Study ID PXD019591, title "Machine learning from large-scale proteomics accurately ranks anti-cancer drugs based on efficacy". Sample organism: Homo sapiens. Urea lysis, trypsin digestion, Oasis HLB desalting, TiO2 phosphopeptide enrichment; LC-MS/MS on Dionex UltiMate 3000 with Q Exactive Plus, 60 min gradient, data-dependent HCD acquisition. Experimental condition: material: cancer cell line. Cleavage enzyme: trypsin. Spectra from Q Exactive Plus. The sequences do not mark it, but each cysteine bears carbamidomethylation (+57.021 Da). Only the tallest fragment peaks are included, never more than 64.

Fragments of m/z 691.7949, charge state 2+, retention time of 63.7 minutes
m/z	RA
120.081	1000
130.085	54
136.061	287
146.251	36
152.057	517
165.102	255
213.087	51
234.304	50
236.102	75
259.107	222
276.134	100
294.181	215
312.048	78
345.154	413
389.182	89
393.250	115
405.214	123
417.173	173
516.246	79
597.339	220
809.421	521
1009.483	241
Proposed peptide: FQS[+79.9663]MPDGFVFK
Assignment confidence: very strong
PTMs: phosphorylation on S3 | Elemental formula: C62H88N13O19PS | Calculated mass: 1381.5778 Da | Mass error: -1.8 ppm | Explained intensity: 72% | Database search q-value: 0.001 | Observed mass: 1381.575 Da | Order not shown by the fragments: F1-Q2, S3-M4, P5-D6, G7-F8, F10-K11
Marked peaks: F immonium 120.081; y1-NH3 130.085; PD internal 213.087; b2-NH3 259.107; b2 276.134; y2 294.181; b3-H3PO4 345.154; y3 393.250; y7^2+ 405.214; PDGF internal 417.173; PDGFV internal 516.246; y5 597.339; y7 809.421; y9-H3PO4 1009.483